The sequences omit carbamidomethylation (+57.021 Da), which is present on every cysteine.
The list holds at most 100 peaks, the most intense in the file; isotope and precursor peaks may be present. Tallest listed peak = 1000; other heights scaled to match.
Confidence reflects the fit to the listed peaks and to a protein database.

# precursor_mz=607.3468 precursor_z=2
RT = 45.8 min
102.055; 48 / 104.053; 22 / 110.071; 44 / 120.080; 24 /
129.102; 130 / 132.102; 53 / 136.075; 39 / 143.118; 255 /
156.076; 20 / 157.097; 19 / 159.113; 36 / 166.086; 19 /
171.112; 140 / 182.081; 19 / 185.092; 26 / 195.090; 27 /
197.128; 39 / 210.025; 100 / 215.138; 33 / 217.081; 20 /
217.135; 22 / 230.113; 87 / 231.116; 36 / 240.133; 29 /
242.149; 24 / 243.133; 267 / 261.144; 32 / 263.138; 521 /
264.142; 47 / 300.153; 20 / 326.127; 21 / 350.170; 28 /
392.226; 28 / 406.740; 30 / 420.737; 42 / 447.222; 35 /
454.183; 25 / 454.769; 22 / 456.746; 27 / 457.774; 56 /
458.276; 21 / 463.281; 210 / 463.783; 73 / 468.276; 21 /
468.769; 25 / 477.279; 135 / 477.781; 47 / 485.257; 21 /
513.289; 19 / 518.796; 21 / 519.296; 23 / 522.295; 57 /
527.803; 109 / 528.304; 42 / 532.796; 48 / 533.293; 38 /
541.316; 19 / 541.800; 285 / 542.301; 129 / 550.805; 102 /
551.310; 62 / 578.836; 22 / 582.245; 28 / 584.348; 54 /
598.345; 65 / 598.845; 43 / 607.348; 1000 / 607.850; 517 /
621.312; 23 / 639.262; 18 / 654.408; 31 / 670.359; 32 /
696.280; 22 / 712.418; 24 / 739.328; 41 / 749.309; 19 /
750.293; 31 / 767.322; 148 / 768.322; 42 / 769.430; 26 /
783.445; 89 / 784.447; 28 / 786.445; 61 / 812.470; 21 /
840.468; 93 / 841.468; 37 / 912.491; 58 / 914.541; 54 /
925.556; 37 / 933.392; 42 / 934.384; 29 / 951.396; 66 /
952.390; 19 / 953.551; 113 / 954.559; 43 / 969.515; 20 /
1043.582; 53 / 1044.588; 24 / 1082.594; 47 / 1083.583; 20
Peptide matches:
* GLEKRQGALEL [high, 99%]
Mods: none
Share of listed intensity explained: 56%
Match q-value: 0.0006
Protein match: Complement C3 (C3, P01024)
Species: Homo sapiens
Precursor neutral mass: 1212.679 Da
Residues the ladder does not order: Q6-G7
Assigned peaks:
102.055 → immonium E
132.102 → y1
143.118 → a2
171.112 → b2
242.149 → int GAL
243.133 → y2-H2O
261.144 → y2
300.153 → b3
420.737 → b8²⁺
457.774 → y8²⁺
458.276 → y8²⁺ iso1
468.276 → b9-H2O²⁺
468.769 → b9-NH3²⁺
477.279 → b9²⁺
477.781 → b9²⁺ iso1
513.289 → y9-H2O²⁺
522.295 → y9²⁺
532.796 → b10-H2O²⁺
541.800 → b10²⁺
542.301 → int EKRQ
578.836 → y10²⁺
584.348 → b5
598.345 → precursor-H2O²⁺
598.845 → precursor-H2O²⁺ iso1
607.348 → precursor²⁺
607.850 → precursor²⁺ iso1
769.430 → b7
786.445 → y7
812.470 → a8
840.468 → b8
841.468 → b8 iso1
914.541 → y8
925.556 → a9
953.551 → b9
954.559 → b9 iso1
1043.582 → y9
1044.588 → y9 iso1
1082.594 → b10
Probable second peptide in the scan: GHMQQGGAPSPF, 2+, precursor 607.27. Ions: y1 166.086, y2 263.138, b3 326.127, y3 350.170, y4 447.222, b4 454.183, b5 582.245, b6 639.262, b8 767.322

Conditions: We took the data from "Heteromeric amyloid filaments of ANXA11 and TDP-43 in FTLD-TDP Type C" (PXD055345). This one is from Homo sapiens. Proteins were digested with chymotrypsin. Fragmentation was carried out by HCD, with Q Exactive Plus as the instrument.